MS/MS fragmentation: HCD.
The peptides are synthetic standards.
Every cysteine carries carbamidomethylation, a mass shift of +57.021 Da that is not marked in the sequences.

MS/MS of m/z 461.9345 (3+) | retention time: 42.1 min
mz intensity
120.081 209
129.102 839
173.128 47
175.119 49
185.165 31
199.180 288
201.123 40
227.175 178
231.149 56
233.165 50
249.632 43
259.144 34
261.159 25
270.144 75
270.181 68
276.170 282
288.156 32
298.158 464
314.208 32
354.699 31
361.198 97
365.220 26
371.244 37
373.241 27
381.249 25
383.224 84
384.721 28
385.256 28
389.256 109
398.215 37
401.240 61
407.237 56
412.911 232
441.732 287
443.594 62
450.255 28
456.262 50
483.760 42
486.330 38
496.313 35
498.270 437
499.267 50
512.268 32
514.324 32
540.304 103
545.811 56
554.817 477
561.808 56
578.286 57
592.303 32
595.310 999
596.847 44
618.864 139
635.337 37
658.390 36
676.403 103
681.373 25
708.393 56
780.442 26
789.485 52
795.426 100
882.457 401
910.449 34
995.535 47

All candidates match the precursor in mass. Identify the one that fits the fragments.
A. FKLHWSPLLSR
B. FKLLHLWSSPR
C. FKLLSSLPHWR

Chosen: C (FKLLSSLPHWR).

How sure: very high
Peak labels:
imm. F: 120.081
int. LS-CO: 173.128
y1: 175.119
int. LL-CO: 199.180
int. LS: 201.123
int. LL: 227.175
y3 2+: 249.632
b2-NH3: 259.144
int. LSS-H2O: 270.144
b2: 276.170
int. LSS: 288.156
y4 2+: 298.158
int. LLS: 314.208
y5 2+: 354.699
y2: 361.198
b3-H2O: 371.244
b3: 389.256
y6 2+: 398.215
int. LLSS: 401.240
y10 3+: 412.911
y7 2+: 441.732
precursor-NH3 3+: 456.262
y8 2+: 498.270
y9-H2O 2+: 545.811
y9 2+: 554.817
y4-NH3: 578.286
y4: 595.310
y10 2+: 618.864
b6-H2O: 658.390
b6: 676.403
y5: 708.393
b7: 789.485
y6: 795.426
y7: 882.457
y8: 995.535